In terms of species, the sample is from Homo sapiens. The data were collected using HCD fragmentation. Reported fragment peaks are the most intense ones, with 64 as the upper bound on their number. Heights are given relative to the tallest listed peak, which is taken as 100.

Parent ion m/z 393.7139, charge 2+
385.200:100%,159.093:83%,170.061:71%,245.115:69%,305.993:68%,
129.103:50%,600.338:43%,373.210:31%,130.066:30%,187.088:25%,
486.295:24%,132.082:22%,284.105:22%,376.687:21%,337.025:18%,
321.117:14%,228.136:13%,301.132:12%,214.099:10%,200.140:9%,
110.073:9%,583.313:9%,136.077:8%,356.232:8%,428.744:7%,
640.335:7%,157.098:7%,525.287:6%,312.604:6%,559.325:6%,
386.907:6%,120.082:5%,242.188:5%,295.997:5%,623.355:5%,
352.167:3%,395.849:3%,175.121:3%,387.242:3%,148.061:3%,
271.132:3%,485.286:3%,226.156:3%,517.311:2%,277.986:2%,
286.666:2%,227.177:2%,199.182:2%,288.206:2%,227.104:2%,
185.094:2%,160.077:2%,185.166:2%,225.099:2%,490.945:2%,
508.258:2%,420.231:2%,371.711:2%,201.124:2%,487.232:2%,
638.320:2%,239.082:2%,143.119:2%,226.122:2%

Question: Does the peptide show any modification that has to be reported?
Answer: None to report.

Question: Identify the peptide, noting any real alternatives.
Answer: WNIKPE - 99%

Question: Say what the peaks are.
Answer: [(148.061, "y1"), (159.093, "imm W"), (200.140, "internal-NI-CO"), (226.156, "internal-KP"), (227.104, "y2-H2O"), (228.136, "internal-NI"), (242.188, "internal-IK"), (245.115, "y2"), (284.105, "b2-NH3"), (301.132, "b2"), (356.232, "internal-NIK"), (373.210, "y3"), (385.200, "parent-NH3²⁺"), (486.295, "y4"), (525.287, "b4-NH3"), (583.313, "y5-NH3"), (600.338, "y5")]

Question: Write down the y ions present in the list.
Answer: y1, y2, y3, y4 and y5.

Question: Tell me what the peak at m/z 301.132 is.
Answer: The m/z 301.132 peak is b2, meaning the first 2 residues (WN), charge 1+.

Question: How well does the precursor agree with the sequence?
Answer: The theoretical m/z is 393.7109, which gives an error of +7.7 ppm.

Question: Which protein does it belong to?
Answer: Aspartyl aminopeptidase (DNPEP, Q9ULA0), residues 66 to 71.